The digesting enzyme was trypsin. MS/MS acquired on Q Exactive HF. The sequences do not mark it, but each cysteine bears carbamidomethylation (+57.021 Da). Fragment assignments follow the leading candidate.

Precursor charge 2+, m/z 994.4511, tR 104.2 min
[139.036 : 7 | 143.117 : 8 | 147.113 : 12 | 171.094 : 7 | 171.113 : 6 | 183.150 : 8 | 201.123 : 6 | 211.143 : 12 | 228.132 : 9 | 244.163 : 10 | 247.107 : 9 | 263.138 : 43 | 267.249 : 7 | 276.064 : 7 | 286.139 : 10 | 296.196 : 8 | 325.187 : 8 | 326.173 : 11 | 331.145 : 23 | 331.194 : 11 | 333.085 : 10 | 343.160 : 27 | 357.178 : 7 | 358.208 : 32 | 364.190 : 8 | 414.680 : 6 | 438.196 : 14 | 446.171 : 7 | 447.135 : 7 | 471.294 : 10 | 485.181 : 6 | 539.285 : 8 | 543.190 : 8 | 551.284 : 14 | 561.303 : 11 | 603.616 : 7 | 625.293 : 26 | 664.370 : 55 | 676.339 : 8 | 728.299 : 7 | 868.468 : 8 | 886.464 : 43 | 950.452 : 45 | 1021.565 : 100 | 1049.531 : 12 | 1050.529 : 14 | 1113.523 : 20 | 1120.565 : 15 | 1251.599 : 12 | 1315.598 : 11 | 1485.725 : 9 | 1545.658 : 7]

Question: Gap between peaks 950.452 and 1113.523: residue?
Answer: Gap 163.071: tyrosine (Y), residue mass 163.063.

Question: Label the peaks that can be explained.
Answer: 147.113 is y1+ +K, 244.163 is y2+ +P, 331.194 is y3+ +S, 625.293 is y5+ +FM[Oxidation], 950.452 is y8+ +PLD, 1113.523 is y9+ +Y, 1315.598 is y11+ +MA, 1485.725 is y13+ +GI, 228.132 is b2+ +LN, 343.160 is b3+ +D, 561.303 is y5-CH4SO+, 886.464 is y8-CH4SO+, 1049.531 is y9-CH4SO+, 1120.565 is y10-CH4SO+, 1251.599 is y11-CH4SO+, 485.181 is b4-H2O+, 543.190 is b5-NH3+, 326.173 is int PLD, 331.145 is int CGI, 333.085 is int DCG, 446.171 is int DCGI, 1050.529 is y9-CH4SO+ 13C

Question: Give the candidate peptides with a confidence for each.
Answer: LNDCGIMAYPLDFM[Oxidation]SPK - 99%